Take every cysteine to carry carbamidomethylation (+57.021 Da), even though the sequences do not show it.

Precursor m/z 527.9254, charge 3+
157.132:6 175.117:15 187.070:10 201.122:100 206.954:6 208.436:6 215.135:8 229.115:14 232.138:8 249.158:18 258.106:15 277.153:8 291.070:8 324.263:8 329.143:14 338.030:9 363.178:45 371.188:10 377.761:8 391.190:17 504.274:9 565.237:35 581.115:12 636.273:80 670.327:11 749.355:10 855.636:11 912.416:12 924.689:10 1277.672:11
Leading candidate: DIADAAIYLASDMGR (prob. 0.99)
Modifications: none; Chemical formula: C67H108N18O24S; Share of listed intensity explained: 73%; Cleavages seen: 8 of 14
Ion assignments: {"y1": 175.12, "int(AD)": 187.07, "a2": 201.12, "b2": 229.12, "y2": 232.14, "int(IY-CO)": 249.16, "int(ADA)": 258.11, "int(IY)": 277.15, "int(ADAA)": 329.14, "y3": 363.18, "int(IADA)": 371.19, "y5": 565.24, "y6": 636.27, "y7": 749.36, "y8": 912.42}

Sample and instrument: Proteins were cut into peptides with trypsin. Tandem mass spectra were obtained on Q Exactive by means of HCD fragmentation.